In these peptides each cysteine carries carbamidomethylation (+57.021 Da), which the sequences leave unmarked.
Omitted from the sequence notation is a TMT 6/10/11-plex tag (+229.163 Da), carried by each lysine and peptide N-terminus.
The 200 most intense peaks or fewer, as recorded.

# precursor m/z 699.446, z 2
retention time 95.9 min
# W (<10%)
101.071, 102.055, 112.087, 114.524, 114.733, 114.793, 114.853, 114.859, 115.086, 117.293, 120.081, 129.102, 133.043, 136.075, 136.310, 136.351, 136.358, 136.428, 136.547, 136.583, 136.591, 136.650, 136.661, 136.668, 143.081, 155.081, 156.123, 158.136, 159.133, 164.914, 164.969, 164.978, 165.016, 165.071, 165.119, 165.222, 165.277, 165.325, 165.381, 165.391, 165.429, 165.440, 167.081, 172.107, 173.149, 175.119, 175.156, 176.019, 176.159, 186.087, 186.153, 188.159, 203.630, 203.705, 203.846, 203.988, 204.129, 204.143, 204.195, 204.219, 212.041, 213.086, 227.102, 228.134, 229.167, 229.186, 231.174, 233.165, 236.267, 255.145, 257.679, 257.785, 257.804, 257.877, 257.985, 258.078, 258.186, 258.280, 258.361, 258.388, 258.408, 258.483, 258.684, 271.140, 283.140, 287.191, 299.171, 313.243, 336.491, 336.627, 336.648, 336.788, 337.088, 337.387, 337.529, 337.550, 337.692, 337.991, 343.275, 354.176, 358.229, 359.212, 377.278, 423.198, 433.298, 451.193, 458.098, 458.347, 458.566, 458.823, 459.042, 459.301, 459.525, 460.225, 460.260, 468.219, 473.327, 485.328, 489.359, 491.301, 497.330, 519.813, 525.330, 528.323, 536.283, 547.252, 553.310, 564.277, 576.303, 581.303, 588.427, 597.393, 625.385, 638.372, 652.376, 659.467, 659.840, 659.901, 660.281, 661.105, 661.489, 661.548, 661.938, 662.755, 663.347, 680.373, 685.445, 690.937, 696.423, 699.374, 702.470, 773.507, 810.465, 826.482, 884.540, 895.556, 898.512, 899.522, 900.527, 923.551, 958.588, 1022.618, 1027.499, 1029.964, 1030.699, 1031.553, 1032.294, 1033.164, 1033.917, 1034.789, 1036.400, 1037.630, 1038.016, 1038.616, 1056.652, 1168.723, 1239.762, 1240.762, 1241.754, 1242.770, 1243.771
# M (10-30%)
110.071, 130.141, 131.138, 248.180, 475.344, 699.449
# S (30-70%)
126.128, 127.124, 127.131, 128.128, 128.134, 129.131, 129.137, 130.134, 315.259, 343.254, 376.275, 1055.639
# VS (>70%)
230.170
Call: LPGQANLVK
P(correct): 0.99
Modified residues: only the fixed ones | Cleavages seen: 8 of 8 | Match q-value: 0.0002 | Source protein: Rho GTPase-activating protein 24 (Arhgap24, Q8C4V1) | Protein positions: 174-182
Marked peaks: tag ion = 230.17, reporter ion = 129.14, reporter ion = 130.13, reporter ion = 128.13, reporter ion = 127.13, b1+ = 343.25, reporter ion = 126.13, reporter ion = 129.13, y1+ = 376.28, y8+ = 1055.64, a1+ = 315.26, reporter ion = 128.13, reporter ion = 127.12, parent++ = 699.45, reporter ion = 130.14, y2+ = 475.34, reporter ion = 131.14, internal PGQ = 283.14, y4+ = 702.47, y5+ = 773.51, y3+ = 588.43, y8++ = 528.32, b6+ = 810.47, y7+ = 958.59, internal PGQANL = 581.30, internal PGQA = 354.18, Q immonium = 101.07, internal PGQAN = 468.22, b4+ = 625.39, tag ion isotope = 231.17, b7+ = 923.55, y1+ isotope = 377.28, b8+ = 1022.62, y8-NH3+ = 1038.62, internal PG = 155.08, b5+ = 696.42, b3+ = 497.33, internal GQ = 186.09, a4+ = 597.39, a7+ = 895.56, parent-NH3++ = 690.94, internal ANL = 299.17, y8-NH3++ = 519.81, y6-NH3+ = 884.54, y4-NH3+ = 685.45, internal NL = 228.13

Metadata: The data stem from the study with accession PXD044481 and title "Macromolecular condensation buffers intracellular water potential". The sample originates from Mus musculus. Recorded for this sample: material: primary lung fibroblasts; tmt channels: control, hypoosmotic, hyperosmotic, low temperature, high temperature (duplicates) mixed in one run. The proteins underwent trypsin digestion. The mass spectrometer used was Q Exactive, with HCD as the fragmentation method.